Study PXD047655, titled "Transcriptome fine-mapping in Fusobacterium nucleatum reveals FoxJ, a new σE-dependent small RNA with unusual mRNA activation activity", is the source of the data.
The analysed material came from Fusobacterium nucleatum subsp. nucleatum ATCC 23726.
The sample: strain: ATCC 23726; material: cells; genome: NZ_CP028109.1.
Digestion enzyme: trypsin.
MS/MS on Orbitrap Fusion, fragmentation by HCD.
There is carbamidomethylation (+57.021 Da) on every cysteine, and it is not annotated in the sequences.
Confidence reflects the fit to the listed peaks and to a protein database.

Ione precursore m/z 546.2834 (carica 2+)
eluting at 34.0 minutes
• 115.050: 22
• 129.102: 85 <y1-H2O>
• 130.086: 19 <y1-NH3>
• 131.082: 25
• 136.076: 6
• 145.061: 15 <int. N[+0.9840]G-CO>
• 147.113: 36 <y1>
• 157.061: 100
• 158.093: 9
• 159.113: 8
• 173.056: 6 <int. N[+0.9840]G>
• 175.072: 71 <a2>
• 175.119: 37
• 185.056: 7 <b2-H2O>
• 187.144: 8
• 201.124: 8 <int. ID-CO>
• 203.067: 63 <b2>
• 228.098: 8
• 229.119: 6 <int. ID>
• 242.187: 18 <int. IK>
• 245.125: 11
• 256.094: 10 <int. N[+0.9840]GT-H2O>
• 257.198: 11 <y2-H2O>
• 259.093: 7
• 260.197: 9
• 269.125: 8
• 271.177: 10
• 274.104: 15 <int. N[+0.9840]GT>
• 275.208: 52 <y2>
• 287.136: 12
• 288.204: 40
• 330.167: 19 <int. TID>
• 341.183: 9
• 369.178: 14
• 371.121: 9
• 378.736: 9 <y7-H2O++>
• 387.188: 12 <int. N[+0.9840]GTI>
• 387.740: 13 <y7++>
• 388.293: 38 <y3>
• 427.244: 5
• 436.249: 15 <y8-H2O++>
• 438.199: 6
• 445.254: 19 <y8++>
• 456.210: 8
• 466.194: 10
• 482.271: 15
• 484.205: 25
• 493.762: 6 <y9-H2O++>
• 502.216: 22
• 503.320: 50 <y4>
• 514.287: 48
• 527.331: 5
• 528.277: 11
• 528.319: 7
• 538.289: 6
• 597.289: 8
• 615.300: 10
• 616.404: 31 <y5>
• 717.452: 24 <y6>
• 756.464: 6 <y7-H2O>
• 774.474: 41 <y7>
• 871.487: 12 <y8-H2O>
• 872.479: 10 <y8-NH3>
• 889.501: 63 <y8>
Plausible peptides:
#1 SDN[+0.9840]GTIDIKK | very strong
Molecular formula: C45H78N12O19; Precursor mass error: +1.5 ppm; Matched intensity: 60%; Bond coverage: 8 of 9; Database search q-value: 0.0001; From protein: Autotransporter beta-domain protein (HMPREF0397_0697, D5RBW2); Organism: Fusobacterium nucleatum; Observed mass: 1090.552 Da; Stretches of unproven order: S1-D2